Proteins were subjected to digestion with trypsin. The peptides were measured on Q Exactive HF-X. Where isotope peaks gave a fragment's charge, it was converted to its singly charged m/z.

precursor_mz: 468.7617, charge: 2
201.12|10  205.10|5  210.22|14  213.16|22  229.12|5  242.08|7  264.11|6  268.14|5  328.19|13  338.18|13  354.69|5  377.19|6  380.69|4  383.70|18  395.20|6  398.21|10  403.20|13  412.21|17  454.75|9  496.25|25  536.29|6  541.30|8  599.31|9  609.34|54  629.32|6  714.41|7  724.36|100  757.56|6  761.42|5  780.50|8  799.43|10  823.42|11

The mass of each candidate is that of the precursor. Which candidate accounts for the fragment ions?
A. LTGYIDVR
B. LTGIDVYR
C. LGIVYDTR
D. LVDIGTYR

LVDIGTYR, listed as D.

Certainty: 99%
Peaks accounted for: y2 +YR 338.18, y4 +GT 496.25, y5 +I 609.34, y6 +D 724.36, y7 +V 823.42, b2 +LV 213.16, b3 +D 328.19, internal-DI-CO 201.12, internal-DI 229.12